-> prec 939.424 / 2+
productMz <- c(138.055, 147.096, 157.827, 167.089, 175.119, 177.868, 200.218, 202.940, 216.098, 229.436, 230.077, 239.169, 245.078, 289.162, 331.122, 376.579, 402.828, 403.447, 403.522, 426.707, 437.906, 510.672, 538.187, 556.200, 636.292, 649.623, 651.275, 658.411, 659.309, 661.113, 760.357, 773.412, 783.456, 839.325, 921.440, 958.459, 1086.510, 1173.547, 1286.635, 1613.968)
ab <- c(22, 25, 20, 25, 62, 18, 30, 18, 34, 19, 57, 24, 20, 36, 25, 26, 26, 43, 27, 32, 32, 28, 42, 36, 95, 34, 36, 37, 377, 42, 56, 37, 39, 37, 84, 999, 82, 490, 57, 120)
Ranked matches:
#1 DNTSSSISQPTTPGSENR, probability 0.99
Molecular formula: C73H120N24O34
Monoisotopic mass: 1876.8399 Da
Intensity explained: 68%
Source protein: Putative multiple pdz domain protein (A0A3Q0KQL5)
Residues: 678-695
Species: Schistosoma mansoni
Precursor neutral mass: 1876.833 Da
Labelled peaks:
- y(1), 175.119
- internal-NT, 216.098
- b(2), 230.077
- y(2), 289.162
- b(3), 331.122
- y(6), 659.309
- y(7), 760.357
- y(9), 958.459
- y(10), 1086.510
- y(11), 1173.547
- y(12), 1286.635

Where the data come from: The sample material stems from Schistosoma mansoni. Conditions of this sample: material: esophageal fragment; time: adult, 45 days after mouse infection. Proteins were digested with trypsin.